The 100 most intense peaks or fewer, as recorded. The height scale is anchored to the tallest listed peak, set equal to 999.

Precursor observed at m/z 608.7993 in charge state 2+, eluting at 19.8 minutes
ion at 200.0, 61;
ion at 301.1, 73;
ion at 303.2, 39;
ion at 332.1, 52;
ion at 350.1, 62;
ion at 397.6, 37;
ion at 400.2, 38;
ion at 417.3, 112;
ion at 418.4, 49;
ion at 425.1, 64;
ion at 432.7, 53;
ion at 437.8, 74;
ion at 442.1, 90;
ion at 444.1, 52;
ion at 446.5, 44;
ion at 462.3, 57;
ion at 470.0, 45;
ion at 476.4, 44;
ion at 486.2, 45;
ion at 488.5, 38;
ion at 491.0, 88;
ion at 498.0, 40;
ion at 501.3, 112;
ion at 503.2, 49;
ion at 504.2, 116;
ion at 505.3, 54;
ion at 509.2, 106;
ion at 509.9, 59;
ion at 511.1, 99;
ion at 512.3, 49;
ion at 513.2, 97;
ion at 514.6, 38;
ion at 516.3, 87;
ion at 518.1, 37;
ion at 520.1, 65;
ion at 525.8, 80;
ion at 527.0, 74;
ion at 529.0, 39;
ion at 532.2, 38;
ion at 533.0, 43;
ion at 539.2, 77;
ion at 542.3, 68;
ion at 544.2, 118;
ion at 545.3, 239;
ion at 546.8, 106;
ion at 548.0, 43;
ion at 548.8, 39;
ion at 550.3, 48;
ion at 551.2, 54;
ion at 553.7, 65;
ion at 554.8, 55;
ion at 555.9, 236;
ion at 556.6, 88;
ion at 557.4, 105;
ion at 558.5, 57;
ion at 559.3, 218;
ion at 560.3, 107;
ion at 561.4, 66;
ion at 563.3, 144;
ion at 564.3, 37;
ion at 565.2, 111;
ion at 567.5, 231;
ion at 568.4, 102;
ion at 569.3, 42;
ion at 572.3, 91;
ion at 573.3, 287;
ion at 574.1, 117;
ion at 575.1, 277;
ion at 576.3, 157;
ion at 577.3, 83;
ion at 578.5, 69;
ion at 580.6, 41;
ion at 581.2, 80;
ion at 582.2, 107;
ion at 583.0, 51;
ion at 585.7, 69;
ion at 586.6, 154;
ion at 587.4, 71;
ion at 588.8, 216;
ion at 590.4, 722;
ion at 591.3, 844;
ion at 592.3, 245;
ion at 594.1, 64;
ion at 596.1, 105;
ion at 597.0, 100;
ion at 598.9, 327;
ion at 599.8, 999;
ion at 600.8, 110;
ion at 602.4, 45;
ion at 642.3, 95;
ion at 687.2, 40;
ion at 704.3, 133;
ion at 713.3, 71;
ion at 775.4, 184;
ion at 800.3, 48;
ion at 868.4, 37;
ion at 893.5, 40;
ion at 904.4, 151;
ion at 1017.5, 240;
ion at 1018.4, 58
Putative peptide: AQIEAEASNQR
Posterior probability: 0.99
Modifications: none
Calculated monoisotopic mass: 1215.5844 Da
Error: -0.3 ppm
Bonds covered: 9 of 10
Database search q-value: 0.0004
Observed mass: 1215.584 Da
Labelled peaks: 200.0 = b2 | 303.2 = y2 | 400.2 = y3-17 | 417.3 = y3 | 442.1 = b4 | 504.2 = y4 | 509.2 = y9^2 | 513.2 = b5 | 573.3 = y10^2 | 575.1 = y5 | 599.8 = precursor-18^2 | 642.3 = b6 | 704.3 = y6 | 713.3 = b7 | 775.4 = y7 | 800.3 = b8 | 904.4 = y8 | 1017.5 = y9 | 1018.4 = y9 M+1

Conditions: The enzyme used for digestion was trypsin. Frag. method: CID. The fragment scans are low resolution (about ±0.5 m/z).